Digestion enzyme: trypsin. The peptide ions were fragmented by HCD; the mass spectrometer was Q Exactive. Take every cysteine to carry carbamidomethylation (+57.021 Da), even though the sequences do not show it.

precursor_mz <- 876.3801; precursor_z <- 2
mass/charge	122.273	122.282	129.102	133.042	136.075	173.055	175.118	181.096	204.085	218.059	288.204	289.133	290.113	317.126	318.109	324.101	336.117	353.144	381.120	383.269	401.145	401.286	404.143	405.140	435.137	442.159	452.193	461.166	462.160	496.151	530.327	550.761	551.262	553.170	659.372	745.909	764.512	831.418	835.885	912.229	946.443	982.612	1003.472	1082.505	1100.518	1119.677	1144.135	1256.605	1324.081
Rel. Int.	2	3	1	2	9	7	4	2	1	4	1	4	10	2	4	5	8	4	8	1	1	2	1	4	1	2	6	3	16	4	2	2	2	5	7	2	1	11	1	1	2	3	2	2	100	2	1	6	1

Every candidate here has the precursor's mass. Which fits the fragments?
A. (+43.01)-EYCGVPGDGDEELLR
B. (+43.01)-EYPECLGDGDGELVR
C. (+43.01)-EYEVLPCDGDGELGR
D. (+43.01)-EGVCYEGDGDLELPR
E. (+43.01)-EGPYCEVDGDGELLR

(+43.01)-EYCGVPGDGDEELLR (A).

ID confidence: good, 90%
What each peak is:
1100.518	y10+
831.418	y7+
136.075	Imm-Y
381.120	YCG internal
336.117	b2+
173.055	b1+
659.372	y5+
1256.605	y12+
553.170	b4+
324.101	YC internal
175.118	y1+
218.059	CG internal
318.109	b2-H2O+
496.151	b3+
442.159	PGDGD internal
317.126	CGV internal
133.042	Imm-C(cam)
401.286	y3+
551.262	y10++ isotope
1003.472	y9+
530.327	y4+
1082.505	y10-H2O+
946.443	y8+
550.761	y10++
288.204	y2+